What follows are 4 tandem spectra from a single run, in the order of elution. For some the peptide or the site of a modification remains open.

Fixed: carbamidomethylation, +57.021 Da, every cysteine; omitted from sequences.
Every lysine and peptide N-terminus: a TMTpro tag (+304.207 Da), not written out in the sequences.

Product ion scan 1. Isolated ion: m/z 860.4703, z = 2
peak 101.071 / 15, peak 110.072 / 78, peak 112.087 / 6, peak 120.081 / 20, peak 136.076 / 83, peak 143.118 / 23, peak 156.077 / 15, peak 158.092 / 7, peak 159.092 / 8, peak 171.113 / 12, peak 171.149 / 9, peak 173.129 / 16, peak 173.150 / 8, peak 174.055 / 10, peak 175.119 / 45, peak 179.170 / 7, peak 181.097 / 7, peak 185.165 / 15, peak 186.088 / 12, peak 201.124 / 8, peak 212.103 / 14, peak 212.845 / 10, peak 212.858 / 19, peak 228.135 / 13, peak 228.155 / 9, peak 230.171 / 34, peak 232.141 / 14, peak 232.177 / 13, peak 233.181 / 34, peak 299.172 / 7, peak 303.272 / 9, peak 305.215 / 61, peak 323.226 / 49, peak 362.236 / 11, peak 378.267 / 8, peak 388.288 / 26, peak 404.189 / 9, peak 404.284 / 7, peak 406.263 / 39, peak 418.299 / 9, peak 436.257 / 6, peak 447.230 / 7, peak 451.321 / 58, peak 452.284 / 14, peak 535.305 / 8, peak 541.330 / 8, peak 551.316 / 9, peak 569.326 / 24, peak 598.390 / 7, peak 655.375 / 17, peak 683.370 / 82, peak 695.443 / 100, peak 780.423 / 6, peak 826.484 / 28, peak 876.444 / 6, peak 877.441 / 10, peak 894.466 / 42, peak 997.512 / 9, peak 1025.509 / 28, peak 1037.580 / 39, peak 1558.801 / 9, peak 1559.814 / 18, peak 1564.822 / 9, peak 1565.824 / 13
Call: TYNPNMPFK
Estimated confidence: 0.90
Peak identities:
- 695.443: y3
- 136.076: immonium Y
- 683.370: b3
- 305.215: whole tag
- 451.321: y1
- 894.466: b5
- 406.263: b1
- 1037.580: y6
- 1025.509: b6
- 826.484: y4
- 569.326: b2
- 120.081: immonium F
- 655.375: a3
- 212.103: int NP
- 877.441: b5-NH3
- 997.512: a6
- 551.316: b2-H2O
- 378.267: a1
- 541.330: a2
- 598.390: y2
- 780.423: b4

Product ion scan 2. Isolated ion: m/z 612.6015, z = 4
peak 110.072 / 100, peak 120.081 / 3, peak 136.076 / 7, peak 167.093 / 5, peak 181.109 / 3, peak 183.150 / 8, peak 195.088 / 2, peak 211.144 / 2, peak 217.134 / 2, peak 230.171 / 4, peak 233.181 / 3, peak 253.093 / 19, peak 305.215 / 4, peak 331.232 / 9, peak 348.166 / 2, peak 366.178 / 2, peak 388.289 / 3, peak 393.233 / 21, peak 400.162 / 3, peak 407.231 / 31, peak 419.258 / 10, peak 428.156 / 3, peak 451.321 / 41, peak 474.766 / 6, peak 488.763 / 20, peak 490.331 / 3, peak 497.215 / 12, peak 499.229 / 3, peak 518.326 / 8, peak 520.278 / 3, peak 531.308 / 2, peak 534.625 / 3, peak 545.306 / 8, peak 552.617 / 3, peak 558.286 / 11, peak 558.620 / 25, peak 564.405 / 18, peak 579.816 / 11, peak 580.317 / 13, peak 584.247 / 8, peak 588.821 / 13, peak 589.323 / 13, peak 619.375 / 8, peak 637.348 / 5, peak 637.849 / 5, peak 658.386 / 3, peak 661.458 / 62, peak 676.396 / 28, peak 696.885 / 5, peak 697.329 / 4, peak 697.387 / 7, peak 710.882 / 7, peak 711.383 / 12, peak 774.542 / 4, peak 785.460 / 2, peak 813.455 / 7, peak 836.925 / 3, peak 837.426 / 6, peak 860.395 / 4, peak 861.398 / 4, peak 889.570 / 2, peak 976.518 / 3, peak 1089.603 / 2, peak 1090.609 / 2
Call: NVTGHYISPFHDIPLK with an M+1 precursor
Estimated confidence: 0.99
Peak identities:
- 110.072: immonium H
- 661.458: y3
- 451.321: y1
- 407.231: b5++
- 676.396: b4
- 558.620: b12+++ M+1
- 488.763: b6++
- 253.093: int HD
- 564.405: y2
- 589.323: b8++ M+1
- 588.821: b8++
- 580.317: b8-H2O++ M+1
- 711.383: b10++ M+1
- 497.215: int PFHD
- 579.816: b8-H2O++
- 558.286: b12+++
- 419.258: b1
- 331.232: y3++
- 545.306: b7++
- 518.326: b2
- 619.375: b3
- 183.150: int IP-CO
- 710.882: b10++
- 813.455: b5
- 136.076: immonium Y
- 837.426: b12++ M+1
- 167.093: int GH-CO
- 637.849: b9++ M+1
- 637.348: b9++
- 774.542: y4
- 305.215: whole tag
- 976.518: b6
- 400.162: int FHD
- 658.386: b4-H2O
- 120.081: immonium F
- 836.925: b12++
- 490.331: a2
- 889.570: y5
- 211.144: int IP
- 785.460: a5
- 1090.609: b7 M+1
- 366.178: int HDI
- 1089.603: b7
- 195.088: int GH

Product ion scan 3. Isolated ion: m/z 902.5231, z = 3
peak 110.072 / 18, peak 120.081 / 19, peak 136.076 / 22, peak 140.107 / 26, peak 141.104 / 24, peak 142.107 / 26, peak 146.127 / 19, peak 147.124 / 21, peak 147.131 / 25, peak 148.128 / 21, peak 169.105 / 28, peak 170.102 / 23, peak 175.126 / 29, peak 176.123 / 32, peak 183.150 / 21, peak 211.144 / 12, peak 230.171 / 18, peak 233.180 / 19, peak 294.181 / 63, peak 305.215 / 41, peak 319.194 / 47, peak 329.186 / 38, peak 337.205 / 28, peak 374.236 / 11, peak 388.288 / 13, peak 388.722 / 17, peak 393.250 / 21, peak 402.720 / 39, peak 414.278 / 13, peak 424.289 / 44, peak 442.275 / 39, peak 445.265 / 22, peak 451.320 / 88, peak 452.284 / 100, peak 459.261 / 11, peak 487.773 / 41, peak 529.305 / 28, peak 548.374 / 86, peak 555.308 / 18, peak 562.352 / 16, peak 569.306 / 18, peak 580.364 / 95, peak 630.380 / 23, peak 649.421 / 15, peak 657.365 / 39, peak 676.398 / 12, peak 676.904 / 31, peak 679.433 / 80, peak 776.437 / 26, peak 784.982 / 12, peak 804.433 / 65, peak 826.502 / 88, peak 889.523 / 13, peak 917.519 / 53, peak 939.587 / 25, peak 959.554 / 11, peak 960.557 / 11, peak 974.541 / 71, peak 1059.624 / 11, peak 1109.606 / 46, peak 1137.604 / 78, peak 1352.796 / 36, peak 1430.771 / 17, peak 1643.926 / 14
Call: HSQFIGYPITLYLEKER with an M+3 precursor
Estimated confidence: 0.30
Close rivals: HSQFLGYPITLYLEKER with an M+3 precursor, probability 0.10
The I/L forms fit the peaks equally well.
Peak identities for the first candidate:
- 1137.604: b7
- 974.541: b6
- 804.433: b4
- 917.519: b5
- 1109.606: a7
- 305.215: whole tag
- 487.773: b6++
- 657.365: b3
- 402.720: b4++
- 442.275: b1
- 329.186: b3++
- 529.305: b2
- 776.437: a4
- 136.076: immonium Y
- 120.081: immonium F
- 110.072: immonium H
- 569.306: b7++
- 1430.771: b10-H2O
- 414.278: a1
- 889.523: a5
- 459.261: b5++

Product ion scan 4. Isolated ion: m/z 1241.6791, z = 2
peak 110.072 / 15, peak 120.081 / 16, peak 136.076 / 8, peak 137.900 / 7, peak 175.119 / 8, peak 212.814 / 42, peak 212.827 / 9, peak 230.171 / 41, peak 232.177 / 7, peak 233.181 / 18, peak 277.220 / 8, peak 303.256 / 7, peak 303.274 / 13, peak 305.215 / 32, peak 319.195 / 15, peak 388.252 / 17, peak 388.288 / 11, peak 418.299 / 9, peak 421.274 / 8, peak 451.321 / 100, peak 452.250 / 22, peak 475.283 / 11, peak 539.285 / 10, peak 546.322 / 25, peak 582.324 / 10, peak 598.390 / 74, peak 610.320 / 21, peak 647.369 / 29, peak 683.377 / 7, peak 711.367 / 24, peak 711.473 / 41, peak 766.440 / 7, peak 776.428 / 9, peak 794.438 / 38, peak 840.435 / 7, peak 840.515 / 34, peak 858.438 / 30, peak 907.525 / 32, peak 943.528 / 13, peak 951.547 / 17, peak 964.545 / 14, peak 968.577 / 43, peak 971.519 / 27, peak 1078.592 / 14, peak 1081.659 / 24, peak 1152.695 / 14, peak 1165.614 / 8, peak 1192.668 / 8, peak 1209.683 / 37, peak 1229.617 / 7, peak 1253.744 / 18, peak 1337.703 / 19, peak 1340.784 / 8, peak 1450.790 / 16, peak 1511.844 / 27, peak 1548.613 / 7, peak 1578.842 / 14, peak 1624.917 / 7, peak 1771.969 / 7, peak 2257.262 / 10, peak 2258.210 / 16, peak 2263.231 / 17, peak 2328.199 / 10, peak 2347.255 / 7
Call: M(+15.99)SATFIGNSTAIQELFK
Estimated confidence: 0.85
Peak identities:
- 451.321: y1
- 598.390: y2
- 968.577: y5
- 711.473: y3
- 794.438: b5-CH4SO
- 1209.683: p-CH4SO++
- 840.515: y4
- 305.215: whole tag
- 907.525: b6-CH4SO
- 858.438: b5
- 647.369: b4-CH4SO
- 971.519: b6
- 1511.844: y11
- 546.322: b3-CH4SO
- 711.367: b4
- 1081.659: y6
- 452.250: b1
- 610.320: b3
- 1337.703: b11-CH4SO
- 1253.744: y8
- 951.547: y5-NH3
- 1450.790: b12-CH4SO
- 120.081: immonium F
- 1078.592: b8-CH4SO
- 1578.842: b13-CH4SO
- 1152.695: y7
- 964.545: b7-CH4SO
- 943.528: a6
- 475.283: b2-CH4SO
- 582.324: a3
- 539.285: b2
- 1165.614: b9-CH4SO
- 1340.784: y9
- 1624.917: y12
- 1229.617: b9
- 683.377: a4

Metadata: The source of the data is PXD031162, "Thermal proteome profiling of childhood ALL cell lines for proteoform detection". The biological material was derived from Homo sapiens. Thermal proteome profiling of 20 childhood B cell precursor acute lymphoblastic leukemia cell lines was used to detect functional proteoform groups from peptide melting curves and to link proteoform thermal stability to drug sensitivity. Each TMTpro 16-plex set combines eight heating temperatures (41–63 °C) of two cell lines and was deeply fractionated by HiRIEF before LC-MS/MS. Digest: trypsin. Instrument and fragmentation method: Q Exactive HF, HCD.